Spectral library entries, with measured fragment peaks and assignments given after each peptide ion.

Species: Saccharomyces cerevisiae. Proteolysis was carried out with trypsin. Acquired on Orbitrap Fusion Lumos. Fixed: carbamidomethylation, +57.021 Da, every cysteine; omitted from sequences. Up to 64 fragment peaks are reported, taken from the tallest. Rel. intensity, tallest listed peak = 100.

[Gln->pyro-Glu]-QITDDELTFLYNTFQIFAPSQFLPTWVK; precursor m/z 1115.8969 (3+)
120.08=11.6 Imm-F
178.27=11.8
197.13=4.8 a2
201.12=4.7
216.10=5.1 int. NT
217.08=8.5 int. TD
245.08=18.7 int. DE
276.13=7.9 int. FQ
295.14=5.4 int. PSQ-H2O
313.15=7.3 int. PSQ
314.10=7.4 int. TDD-H2O
326.17=17.4 b3
332.11=37.1 int. TDD
344.20=5.1
360.10=11.1 int. DDE
361.15=4.7
363.17=4.5 int. NTF
377.18=5.7 int. TFQ
385.19=5.2 int. PTW
389.22=5.0 int. FQI
423.19=8.1 b4-H2O
432.26=7.4 y3
441.20=13.3 b4
443.14=8.3
460.22=10.0 int. PSQF
461.15=16.7 int. TDDE
484.26=8.1 int. PTWV
538.22=7.5 b5-H2O
556.23=47.5 b5
573.30=11.1 int. PSQFL
574.23=5.6
601.83=12.8 y10^2+
612.35=4.9 y5-H2O
630.36=87.7 y5
639.26=5.1
657.27=8.4 a6
667.26=11.0 b6-H2O
680.34=5.4
685.27=60.4 b6
743.45=16.2 y6
751.38=9.3
767.37=5.5
780.34=5.2 b7-H2O
791.41=5.2
798.35=15.5 b7
864.46=4.6
881.39=40.3 b8-H2O
890.51=14.1 y7
897.42=4.8
899.40=19.8 b8
921.48=19.9
957.48=5.2
1010.51=5.1
1027.52=4.7
1028.45=23.8 b9-H2O
1034.57=9.2
1105.61=11.1 y9
1159.55=6.5 b10
1202.66=100.0 y10
1273.69=33.8 y11
1420.76=38.2 y12
1533.85=12.0 y13
1534.85=14.2 y13 iso1
1662.91=7.2
Confidence in the match: confident

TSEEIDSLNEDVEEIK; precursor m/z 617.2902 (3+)
120.08=11.3
129.10=7.0 y1-H2O
130.09=6.4 y1-NH3
136.08=8.8
147.11=16.5 y1
161.09=10.5 a2
173.13=8.3 int. SL-CO
189.09=14.7 b2
201.12=7.6 int. SL
217.08=6.4 int. SE
229.12=10.5 int. ID
230.08=8.6
233.16=39.7
244.09=10.6 int. NE
259.09=21.2 int. EE
260.20=25.0 y2
261.16=21.6
298.14=7.5
300.12=9.8 b3-H2O
311.11=6.1
346.12=11.8 int. SEE
358.16=19.5 int. EID
371.23=11.8 y3-H2O
388.23=6.1
389.24=14.3 y3
429.16=8.3 b4-H2O
447.17=35.6 b4
455.72=7.3
473.19=10.3 int. EDVE
487.72=18.6
500.27=11.0 y4-H2O
517.27=10.5
518.28=40.9 y4
532.26=6.6 a5
542.25=7.5 b5-H2O
560.26=18.1 b5
574.24=6.6
649.23=7.5
657.28=6.4 b6-H2O
664.34=48.0
675.28=15.9 b6
703.40=9.5
716.27=6.5
726.29=14.1
731.42=6.8
732.38=64.1 y6
744.30=24.3 b7-H2O
747.38=11.3
762.32=21.7 b7
788.43=8.1
788.93=10.3
789.43=12.0
811.38=38.7
843.41=9.4 y7-H2O
857.39=7.1 b8-H2O
861.42=51.6 y7
910.44=39.1
940.43=6.3
958.44=34.4 y8-NH3
974.44=70.6
975.46=100.0 y8
986.43=6.2
1057.51=8.2
1121.51=14.8
Confidence in the match: confident

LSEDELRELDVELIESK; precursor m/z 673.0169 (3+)
118.03=2.7
120.08=7.3
129.10=4.4 y1-H2O
136.08=4.1
147.11=4.3 y1
148.06=4.1
155.12=2.6
173.13=16.7 a2
175.12=2.7
183.11=4.1 b2-H2O
183.15=6.7
191.12=4.2
201.12=15.5 b2
211.14=6.1
216.13=2.5 y2-H2O
229.12=2.5 int. LD
234.14=18.8 y2
243.13=2.5 int. EL
282.18=4.4
312.15=3.8 b3-H2O
345.18=7.3 y3-H2O
363.19=10.0 y3
476.27=8.5 y4
589.36=11.5 y5
599.99=3.4
600.33=4.4
600.79=3.4 b10^2+
658.30=3.2
701.39=4.0
714.85=2.5 b12^2+
715.35=2.7 b12^2+ iso1
718.40=12.3 y6
722.41=9.3 y12^2+
758.90=16.2
786.93=12.4 y13^2+
794.42=10.7
817.47=10.3 y7
844.44=24.9 y14^2+
850.96=3.5
851.46=4.2
864.46=4.2
871.42=2.9
899.49=3.9
899.97=10.7 y15-H2O^2+
908.96=53.3 y15^2+
932.50=9.0 y8
943.47=10.6 y16-H2O^2+
952.48=100.0 y16^2+
957.47=5.7
972.46=4.6 b8
1000.46=5.0
1001.51=3.1
1072.55=3.4
1087.49=7.3
1099.53=2.7
1200.57=5.6 b10
1228.57=3.0
1315.60=3.8
1341.65=2.6
1428.69=4.9 b12
1454.74=3.2
1541.77=3.9 b13
1583.78=2.9
1670.81=3.6
Confidence in the match: confident